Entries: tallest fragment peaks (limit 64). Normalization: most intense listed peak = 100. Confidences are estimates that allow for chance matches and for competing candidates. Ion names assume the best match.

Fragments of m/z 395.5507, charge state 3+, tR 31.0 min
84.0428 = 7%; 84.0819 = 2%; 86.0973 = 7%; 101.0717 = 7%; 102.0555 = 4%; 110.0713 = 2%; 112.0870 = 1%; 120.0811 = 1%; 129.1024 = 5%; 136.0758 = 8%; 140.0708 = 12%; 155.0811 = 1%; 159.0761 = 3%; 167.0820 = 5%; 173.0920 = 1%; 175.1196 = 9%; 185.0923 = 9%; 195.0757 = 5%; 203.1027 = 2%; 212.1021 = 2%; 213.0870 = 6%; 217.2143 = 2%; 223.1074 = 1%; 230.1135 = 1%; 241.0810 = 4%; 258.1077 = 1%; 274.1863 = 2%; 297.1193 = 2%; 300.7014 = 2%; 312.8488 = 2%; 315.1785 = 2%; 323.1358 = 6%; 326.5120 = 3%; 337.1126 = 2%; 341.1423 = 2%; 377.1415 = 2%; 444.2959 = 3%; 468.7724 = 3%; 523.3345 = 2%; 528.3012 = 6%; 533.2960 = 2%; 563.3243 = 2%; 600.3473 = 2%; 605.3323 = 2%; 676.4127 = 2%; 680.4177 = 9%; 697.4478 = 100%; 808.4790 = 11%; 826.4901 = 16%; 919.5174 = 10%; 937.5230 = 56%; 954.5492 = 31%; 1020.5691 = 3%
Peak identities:
175.1196 → y1 +R
274.1863 → y2 +V
444.2959 → y4 +GL
300.7014 → y5^2 +R
697.4478 → y6 +P
826.4901 → y7 +E
954.5492 → y8 +Q
528.3012 → y9^2 +T
680.4177 → y6-NH3
808.4790 → y7-H2O
937.5230 → y8-NH3
468.7724 → y8-H2O^2
213.0870 → b2-H2O
341.1423 → b3-H2O
102.0555 → a1
203.1027 → a2
212.1021 → int. TQ-H2O
230.1135 → int. TQ
258.1077 → int. QE
523.3345 → int. PRGLV
86.0973 → immonium L/I
101.0717 → immonium Q
112.0870 → immonium R-NH3
Peptide call: ETQEPRGLVR 99%
Mods: none; Formula: C49H85N17O17; Calculated mass: 1183.6309 Da; Intensity explained: 72%; Bonds covered: 8 of 9; Organism: Homo sapiens; Neutral mass: 1183.630 Da; Order not shown by the fragments: G7-L8

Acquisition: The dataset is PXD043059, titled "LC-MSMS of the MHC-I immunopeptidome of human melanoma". Taxonomy: Homo sapiens. These peptides were analyzed without prior protease digestion. The instrument used was orbitrap.